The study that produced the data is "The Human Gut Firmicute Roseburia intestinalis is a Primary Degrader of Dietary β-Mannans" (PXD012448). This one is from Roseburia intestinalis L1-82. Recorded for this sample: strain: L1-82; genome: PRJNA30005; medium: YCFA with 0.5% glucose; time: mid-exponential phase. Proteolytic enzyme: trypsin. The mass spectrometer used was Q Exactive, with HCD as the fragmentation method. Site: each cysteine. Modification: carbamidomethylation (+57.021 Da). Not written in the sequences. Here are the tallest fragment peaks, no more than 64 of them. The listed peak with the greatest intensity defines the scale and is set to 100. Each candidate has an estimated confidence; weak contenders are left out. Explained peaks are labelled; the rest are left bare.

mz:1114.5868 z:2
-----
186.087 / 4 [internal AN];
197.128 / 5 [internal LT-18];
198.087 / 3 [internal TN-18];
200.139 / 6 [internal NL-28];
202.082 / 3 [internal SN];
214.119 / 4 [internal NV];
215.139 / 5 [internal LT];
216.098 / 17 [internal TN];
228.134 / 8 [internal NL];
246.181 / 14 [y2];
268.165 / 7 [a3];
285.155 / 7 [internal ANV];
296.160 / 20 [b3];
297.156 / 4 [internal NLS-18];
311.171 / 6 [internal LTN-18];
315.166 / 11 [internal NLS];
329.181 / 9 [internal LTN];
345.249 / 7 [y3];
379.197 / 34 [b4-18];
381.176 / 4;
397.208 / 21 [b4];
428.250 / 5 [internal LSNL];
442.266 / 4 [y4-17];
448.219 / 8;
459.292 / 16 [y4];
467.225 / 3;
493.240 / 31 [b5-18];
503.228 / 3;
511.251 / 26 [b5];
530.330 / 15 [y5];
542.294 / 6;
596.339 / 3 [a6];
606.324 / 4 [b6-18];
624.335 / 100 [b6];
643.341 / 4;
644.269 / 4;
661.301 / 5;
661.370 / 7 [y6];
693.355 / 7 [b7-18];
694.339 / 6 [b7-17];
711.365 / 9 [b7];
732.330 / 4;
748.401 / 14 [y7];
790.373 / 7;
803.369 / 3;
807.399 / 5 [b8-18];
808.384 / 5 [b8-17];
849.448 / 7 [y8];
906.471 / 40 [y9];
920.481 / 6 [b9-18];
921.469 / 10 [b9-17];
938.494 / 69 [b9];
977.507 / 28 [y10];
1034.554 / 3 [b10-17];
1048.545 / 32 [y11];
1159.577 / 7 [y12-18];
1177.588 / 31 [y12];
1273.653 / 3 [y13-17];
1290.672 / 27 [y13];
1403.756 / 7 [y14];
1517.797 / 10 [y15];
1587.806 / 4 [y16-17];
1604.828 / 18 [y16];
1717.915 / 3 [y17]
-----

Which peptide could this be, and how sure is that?
[Gln->pyro-Glu]-QALTNLSNLLEAAGTSMANVVK
Assignment confidence: 99%

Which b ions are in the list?
b3, b4, b5, b6, b7 and b9.

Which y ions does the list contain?
y2, y3, y4, y5, y6, y7, y8, y9, y10, y11, y12, y13, y14, y15, y16 and y17.

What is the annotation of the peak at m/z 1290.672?
m/z: 1290.672 | Ion: y13 | Description: the last 13 residues (LEAAGTSMANVVK), charge 1+

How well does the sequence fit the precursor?
Error +3.2 ppm vs. calculated m/z 1114.5832.